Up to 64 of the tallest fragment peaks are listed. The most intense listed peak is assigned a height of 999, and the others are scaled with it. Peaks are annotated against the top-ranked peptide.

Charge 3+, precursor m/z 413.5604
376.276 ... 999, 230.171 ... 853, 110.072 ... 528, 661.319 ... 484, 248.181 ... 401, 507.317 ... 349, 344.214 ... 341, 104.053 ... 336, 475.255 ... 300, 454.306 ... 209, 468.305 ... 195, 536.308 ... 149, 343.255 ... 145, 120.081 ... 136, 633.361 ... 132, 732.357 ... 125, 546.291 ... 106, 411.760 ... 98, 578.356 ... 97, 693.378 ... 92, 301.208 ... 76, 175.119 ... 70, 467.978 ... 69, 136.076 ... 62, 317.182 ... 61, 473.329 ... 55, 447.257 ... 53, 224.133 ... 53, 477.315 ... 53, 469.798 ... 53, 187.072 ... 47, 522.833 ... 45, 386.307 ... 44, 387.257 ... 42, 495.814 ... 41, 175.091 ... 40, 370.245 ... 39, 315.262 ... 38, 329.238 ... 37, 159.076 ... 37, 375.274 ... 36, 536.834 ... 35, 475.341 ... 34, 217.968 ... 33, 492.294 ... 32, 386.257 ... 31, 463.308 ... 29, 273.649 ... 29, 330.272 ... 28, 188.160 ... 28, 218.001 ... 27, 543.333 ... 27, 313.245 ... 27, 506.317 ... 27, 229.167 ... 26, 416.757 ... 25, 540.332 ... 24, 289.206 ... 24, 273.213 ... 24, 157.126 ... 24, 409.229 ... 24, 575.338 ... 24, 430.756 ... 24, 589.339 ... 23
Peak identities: M immonium at 104.053, int. AD-CO at 159.076, int. AD at 187.072, tag ion at 230.171, b1 at 344.214, y1 at 376.276, a2 at 447.257, b2 at 475.255, y2 at 507.317, b3 at 546.291, y3 at 578.356, b4 at 661.319, y4 at 693.378, b5 at 732.357
Call: (+229.16)-NMADAMK(+229.16)
Chance of being right: 99%
Runners-up: none
Mods: a TMT 6/10/11-plex tag on the N-terminus and a TMT 6/10/11-plex tag on K7
Calculated monoisotopic mass: 1237.6565 Da
Backbone bonds with an ion: 6 of 6
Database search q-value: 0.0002
Organism: Rattus norvegicus
Measured neutral mass: 1237.659 Da

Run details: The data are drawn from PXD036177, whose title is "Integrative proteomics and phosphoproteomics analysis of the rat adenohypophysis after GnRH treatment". organism=Rattus norvegicus. Protease for the digest: trypsin. Instrument: Q Exactive HF, HCD.